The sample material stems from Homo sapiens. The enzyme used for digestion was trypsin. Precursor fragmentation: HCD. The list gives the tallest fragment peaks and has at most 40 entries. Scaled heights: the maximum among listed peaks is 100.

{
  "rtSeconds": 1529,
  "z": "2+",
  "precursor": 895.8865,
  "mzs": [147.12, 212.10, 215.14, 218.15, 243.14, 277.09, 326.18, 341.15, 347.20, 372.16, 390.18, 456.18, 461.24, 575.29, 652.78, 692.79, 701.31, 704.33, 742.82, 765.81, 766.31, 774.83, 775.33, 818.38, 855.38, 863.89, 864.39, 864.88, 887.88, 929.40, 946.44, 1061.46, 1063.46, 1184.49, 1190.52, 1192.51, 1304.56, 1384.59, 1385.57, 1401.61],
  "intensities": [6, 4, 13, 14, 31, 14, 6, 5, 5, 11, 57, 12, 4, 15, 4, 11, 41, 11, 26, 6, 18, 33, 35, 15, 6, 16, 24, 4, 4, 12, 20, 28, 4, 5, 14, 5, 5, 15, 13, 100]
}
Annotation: 147.12 y1, 212.10 int PN, 215.14 a2, 218.15 y2, 243.14 b2, 277.09 int EM[+15.9949], 326.18 b3-CH4SO, 341.15 int PNE, 347.20 y3, 372.16 b3-H2O, 390.18 b3, 456.18 int PNED, 461.24 y4, 575.29 y5, 652.78 y11²⁺, 692.79 y12-NH3²⁺, 701.31 y12²⁺, 704.33 y6, 742.82 y13-CH4SO²⁺, 765.81 y13-H2O²⁺, 766.31 y13-NH3²⁺, 774.83 y13²⁺, 775.33 y13²⁺ isotope, 818.38 y7, 863.89 parent-CH4SO²⁺, 864.39 parent-CH4SO²⁺ isotope, 929.40 y8-NH3, 946.44 y8, 1061.46 y9, 1190.52 y10, 1304.56 y11, 1384.59 y12-NH3, 1401.61 y12
Assignment: LEM[+15.9949]PNEDQNENNEAK (99%)
Mods: oxidation on M3; Mass error: +8.9 ppm; Bond coverage: 13 of 14; Source protein: Pseudouridylate synthase RPUSD4, mitochondrial (RPUSD4, Q96CM3); Species: Homo sapiens